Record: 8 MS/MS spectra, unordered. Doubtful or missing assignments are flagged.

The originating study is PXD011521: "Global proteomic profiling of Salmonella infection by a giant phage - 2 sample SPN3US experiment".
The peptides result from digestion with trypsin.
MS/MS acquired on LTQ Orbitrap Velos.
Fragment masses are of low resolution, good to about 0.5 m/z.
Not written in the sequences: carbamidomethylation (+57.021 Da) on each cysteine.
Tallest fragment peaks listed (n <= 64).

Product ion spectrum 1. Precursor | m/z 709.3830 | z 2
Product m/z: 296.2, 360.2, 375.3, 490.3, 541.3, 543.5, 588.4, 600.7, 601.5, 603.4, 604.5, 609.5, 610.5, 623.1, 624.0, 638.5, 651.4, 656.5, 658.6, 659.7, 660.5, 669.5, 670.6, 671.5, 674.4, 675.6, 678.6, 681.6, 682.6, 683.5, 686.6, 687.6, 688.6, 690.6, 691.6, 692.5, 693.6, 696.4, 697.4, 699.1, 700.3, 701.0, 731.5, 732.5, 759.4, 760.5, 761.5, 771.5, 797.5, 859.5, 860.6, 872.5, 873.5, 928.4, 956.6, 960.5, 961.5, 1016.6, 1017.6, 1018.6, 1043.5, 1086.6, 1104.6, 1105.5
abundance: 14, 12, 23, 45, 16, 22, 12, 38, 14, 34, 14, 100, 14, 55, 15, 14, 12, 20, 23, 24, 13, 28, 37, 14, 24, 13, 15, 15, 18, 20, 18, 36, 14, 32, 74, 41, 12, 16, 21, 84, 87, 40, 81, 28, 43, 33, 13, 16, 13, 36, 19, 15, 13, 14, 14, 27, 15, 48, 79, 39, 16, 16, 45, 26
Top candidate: VTLSGTQGALDSLR
Assignment confidence: 99%
Mass error: -4.1 ppm
Share of listed intensity explained: 50%
Bond coverage: 10 of 13
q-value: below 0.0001
Fragment assignments:
  609.5 y12^2
  700.3 prec-H2O^2
  731.5 y7
  1017.6 y10
  1104.6 y11
  490.3 y4
  1018.6 y10 iso1
  859.5 y8
  687.6 b7
  603.4 y5
  669.5 b7-H2O
  732.5 y7 iso1
  960.5 y9
  1105.5 y11 iso1
  674.4 y6
  375.3 y3
  656.5 y6-H2O
  860.6 y8 iso1
  1086.6 y11-H2O
  1043.5 b11
  541.3 b6-H2O
  961.5 y9 iso1
  928.4 b10
  604.5 y5 iso1
  296.2 b3-H2O
  688.6 b7 iso1
  675.6 y6 iso1
  797.5 b9-H2O

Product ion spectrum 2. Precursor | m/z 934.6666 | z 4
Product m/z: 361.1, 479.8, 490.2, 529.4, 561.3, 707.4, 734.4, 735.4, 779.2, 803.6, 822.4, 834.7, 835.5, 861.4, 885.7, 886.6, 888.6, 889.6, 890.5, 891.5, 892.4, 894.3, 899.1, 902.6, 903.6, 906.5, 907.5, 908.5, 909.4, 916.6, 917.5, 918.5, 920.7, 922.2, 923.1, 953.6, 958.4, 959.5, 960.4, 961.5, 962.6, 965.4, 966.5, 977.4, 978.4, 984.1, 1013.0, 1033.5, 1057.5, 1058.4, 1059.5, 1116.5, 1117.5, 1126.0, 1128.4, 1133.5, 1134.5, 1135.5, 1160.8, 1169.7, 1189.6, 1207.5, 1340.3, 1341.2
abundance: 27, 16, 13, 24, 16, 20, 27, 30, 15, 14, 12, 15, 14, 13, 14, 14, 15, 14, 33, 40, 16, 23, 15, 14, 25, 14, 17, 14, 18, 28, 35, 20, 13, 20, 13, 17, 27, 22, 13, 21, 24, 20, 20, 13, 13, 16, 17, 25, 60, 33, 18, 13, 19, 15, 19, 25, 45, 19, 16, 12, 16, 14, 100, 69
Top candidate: DQM[+15.9949]VGPWQVPVADCAVTTASLDSYYGEAM[+15.9949]SIGER
Assignment confidence: 90%
Mass error: -4.4 ppm
Share of listed intensity explained: 33%
Bond coverage: 10 of 33
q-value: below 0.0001
Fragment assignments:
  1340.3 y25^2
  1057.5 b9
  891.5 y8-NH3
  890.5 y8-H2O
  1058.4 b9 iso1
  361.1 y3
  958.4 b8
  1033.5 y19^2
  965.4 y9
  1128.4 y10
  892.4 y8-NH3 iso1
  984.1 y18^2
  561.3 y5
  779.2 y7
  490.2 b4

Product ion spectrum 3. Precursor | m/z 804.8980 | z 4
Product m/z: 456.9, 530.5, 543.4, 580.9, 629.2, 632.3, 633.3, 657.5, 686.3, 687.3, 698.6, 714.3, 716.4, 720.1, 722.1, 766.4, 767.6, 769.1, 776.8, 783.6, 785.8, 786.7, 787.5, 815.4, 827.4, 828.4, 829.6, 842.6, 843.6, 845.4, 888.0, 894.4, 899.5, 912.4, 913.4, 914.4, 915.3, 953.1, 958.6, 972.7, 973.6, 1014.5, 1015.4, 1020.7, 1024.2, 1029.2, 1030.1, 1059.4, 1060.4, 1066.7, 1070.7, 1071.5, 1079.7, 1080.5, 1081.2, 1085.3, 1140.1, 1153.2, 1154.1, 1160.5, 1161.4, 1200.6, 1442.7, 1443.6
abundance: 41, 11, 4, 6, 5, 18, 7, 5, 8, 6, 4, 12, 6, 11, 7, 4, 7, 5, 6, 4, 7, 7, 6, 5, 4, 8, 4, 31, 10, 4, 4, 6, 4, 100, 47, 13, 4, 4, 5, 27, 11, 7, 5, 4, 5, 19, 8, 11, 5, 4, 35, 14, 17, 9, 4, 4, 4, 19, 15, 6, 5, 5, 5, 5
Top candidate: DRFNVPVADADLEKLPYITFPEGSEEHK
Assignment confidence: 50%
Not ruled out: DRFNVPVADADIEKLPYITFPEGSEEHK 50%
Fragment assignments (first sequence):
  912.4 y8
  913.4 y8 iso1
  456.9 y8^2
  1070.7 b19-H2O^2
  842.6 b15^2
  972.7 b17^2
  1029.2 b18^2
  1153.2 b20^2
  632.3 b5
  1079.7 b19^2
  1059.4 y9
  530.5 y9^2
  720.1 b19^3
  686.3 y6
  828.4 b7
  633.3 b5 iso1
  785.8 b14^2
  1014.5 b9
  1160.5 y10
  894.4 y8-H2O
  580.9 y10^2
  1442.7 b13
  657.5 b12^2
  1443.6 b13 iso1
  1200.6 b11
  1161.4 y10 iso1
  1015.4 b9 iso1
  1060.4 y9 iso1
  829.6 b7 iso1
  1066.7 y18^2
  888.0 y15^2
  899.5 b8
  543.4 b10^2

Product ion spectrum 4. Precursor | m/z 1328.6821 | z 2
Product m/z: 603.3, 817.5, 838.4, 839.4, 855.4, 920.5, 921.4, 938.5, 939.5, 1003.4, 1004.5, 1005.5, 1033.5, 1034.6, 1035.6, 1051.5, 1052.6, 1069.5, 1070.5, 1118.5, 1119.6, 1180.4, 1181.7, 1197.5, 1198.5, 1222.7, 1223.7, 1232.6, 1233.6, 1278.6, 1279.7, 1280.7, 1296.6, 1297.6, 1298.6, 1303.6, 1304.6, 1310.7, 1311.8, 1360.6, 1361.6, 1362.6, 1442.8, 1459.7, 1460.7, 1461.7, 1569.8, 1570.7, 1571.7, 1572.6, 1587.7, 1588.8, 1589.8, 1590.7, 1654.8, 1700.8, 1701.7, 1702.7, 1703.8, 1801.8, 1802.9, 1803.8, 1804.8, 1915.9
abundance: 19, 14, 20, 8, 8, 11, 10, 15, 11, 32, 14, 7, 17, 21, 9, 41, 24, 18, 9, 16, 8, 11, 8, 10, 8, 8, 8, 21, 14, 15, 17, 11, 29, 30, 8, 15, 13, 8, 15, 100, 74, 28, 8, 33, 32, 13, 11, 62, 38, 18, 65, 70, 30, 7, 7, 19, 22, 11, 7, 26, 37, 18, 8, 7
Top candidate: VLAQDNTLTIQVGANDGETIDIDLK
Assignment confidence: 99%
Mass error: -4.0 ppm
Share of listed intensity explained: 68%
Bond coverage: 12 of 24
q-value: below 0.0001
Fragment assignments:
  1360.6 y13
  1361.6 y13 iso1
  1588.8 y15 iso1
  1587.7 y15
  1570.7 y15-NH3
  1051.5 b10-H2O
  1571.7 y15-NH3 iso1
  1459.7 y14
  1460.7 y14 iso1
  1003.4 y9
  1296.6 b12
  1801.8 y17
  1701.7 y16 iso1
  1232.6 y11
  838.4 b8-NH3
  1700.8 y16
  603.3 y5
  1069.5 b10
  1118.5 y10
  938.5 b9-H2O
  1303.6 y12
  1278.6 b12-H2O
  817.5 y7
  1233.6 y11 iso1
  1004.5 y9 iso1
  1304.6 y12 iso1
  1180.4 b11-NH3
  1197.5 b11
  1070.5 b10 iso1
  1222.7 y23^2
  1198.5 b11 iso1
  855.4 b8
  1119.6 y10 iso1
  839.4 b8-NH3 iso1

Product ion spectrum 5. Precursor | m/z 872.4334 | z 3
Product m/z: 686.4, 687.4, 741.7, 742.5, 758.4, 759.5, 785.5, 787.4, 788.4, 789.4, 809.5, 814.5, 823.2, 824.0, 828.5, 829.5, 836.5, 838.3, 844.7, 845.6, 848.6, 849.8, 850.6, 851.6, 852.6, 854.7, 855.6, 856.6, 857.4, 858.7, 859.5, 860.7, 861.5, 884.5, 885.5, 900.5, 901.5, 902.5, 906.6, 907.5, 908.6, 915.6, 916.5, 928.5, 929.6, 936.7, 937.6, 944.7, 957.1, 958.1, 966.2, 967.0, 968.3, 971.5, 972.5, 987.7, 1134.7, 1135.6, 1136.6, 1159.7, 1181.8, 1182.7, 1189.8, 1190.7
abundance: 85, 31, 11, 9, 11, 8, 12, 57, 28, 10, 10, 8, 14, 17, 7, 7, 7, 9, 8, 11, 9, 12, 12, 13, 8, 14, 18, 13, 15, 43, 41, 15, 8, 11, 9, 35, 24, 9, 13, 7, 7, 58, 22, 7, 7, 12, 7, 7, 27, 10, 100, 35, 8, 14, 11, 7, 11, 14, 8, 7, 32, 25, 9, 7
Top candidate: NHDTGVSPVFAGGIEYAITPEIATR
Assignment confidence: 90%
Mass error: -9.3 ppm
Share of listed intensity explained: 31%
Bond coverage: 5 of 24
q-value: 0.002
Fragment assignments:
  686.4 y6
  787.4 y7
  858.7 b17^2
  900.5 y8
  687.4 y6 iso1
  788.4 y7 iso1
  901.5 y8 iso1
  823.2 b16^2
  971.5 y9
  972.5 y9 iso1
  1134.7 y10

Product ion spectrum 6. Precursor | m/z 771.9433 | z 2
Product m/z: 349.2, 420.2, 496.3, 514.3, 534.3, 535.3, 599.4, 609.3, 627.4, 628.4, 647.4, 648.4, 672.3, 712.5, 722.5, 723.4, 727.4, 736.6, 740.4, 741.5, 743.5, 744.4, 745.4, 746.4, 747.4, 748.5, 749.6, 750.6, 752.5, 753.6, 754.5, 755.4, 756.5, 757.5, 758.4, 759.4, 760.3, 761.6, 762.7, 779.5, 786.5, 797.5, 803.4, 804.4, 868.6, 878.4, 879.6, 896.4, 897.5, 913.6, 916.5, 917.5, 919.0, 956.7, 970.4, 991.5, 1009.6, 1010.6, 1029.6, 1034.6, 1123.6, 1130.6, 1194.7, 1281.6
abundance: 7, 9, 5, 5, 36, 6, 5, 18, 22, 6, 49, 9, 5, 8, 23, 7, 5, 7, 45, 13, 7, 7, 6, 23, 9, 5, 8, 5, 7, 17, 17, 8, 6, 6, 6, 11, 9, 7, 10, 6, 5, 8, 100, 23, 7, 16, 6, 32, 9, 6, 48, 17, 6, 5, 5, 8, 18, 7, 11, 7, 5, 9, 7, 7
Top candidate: LGLETLLGVLNASSR
Assignment confidence: 99%
Mass error: -3.7 ppm
Share of listed intensity explained: 79%
Bond coverage: 10 of 14
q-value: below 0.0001
Fragment assignments:
  803.4 y8
  647.4 y6
  916.5 y9
  740.4 b7
  534.3 y5
  896.4 b9
  804.4 y8 iso1
  722.5 b7-H2O
  746.4 y7
  627.4 b6
  609.3 b6-H2O
  1009.6 b10
  917.5 y9 iso1
  878.4 b9-H2O
  741.5 b7 iso1
  1029.6 y10
  762.7 prec-H2O^2
  1130.6 y11
  897.5 b9 iso1
  747.4 y7 iso1
  648.4 y6 iso1
  420.2 y4
  991.5 b10-H2O
  712.5 a7
  797.5 b8
  1194.7 b12
  349.2 y3
  1010.6 b10 iso1
  1281.6 b13
  723.4 b7-H2O iso1
  868.6 a9
  879.6 b9-H2O iso1
  779.5 b8-H2O
  628.4 b6 iso1
  535.3 y5 iso1
  1123.6 b11
  599.4 a6
  786.5 y8-NH3
  496.3 b5-H2O
  514.3 b5

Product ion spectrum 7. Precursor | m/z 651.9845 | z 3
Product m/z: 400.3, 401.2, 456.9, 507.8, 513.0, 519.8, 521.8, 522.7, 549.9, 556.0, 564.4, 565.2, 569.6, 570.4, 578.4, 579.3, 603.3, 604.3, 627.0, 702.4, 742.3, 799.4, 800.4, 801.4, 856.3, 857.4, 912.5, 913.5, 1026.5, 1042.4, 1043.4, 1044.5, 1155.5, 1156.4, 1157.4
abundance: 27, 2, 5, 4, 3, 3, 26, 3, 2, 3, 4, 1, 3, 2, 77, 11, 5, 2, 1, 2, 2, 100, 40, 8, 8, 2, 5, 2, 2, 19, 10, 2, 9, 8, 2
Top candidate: HNDFDLNWIPVDAIER
Assignment confidence: 90%
Mass error: -3.3 ppm
Share of listed intensity explained: 86%
Bond coverage: 5 of 15
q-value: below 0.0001
Fragment assignments:
  799.4 y7
  578.4 b9^2
  800.4 y7 iso1
  400.3 y7^2
  521.8 b8^2
  1042.4 b8
  1043.4 b8 iso1
  1155.5 b9
  856.3 b7
  1156.4 b9 iso1
  456.9 y8^2
  603.3 y5
  912.5 y8
  913.5 y8 iso1
  857.4 b7 iso1
  604.3 y5 iso1
  742.3 b6

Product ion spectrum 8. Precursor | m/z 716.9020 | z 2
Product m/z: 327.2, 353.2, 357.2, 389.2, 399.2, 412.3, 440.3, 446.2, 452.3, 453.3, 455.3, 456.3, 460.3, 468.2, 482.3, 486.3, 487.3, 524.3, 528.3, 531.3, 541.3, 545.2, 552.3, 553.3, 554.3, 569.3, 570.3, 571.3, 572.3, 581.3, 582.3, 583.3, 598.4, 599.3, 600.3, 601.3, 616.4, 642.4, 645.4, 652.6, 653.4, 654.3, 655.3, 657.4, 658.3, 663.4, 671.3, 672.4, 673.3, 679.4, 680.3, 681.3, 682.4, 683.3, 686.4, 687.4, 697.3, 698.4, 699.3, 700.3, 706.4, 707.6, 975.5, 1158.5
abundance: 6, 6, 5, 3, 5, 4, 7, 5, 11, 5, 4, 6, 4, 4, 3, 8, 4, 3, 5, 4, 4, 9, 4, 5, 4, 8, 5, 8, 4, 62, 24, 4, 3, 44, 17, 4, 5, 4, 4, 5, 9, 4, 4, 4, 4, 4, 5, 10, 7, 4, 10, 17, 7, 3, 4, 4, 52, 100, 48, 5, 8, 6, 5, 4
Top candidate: VSSALSKDEQIKK
Assignment confidence: 90%
Mass error: -2.7 ppm
Share of listed intensity explained: 5%
Bond coverage: 4 of 12
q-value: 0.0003
Fragment assignments:
  545.2 b6
  440.3 b5-H2O
  327.2 b4-H2O
  975.5 y8
  645.4 y5
  1158.5 b11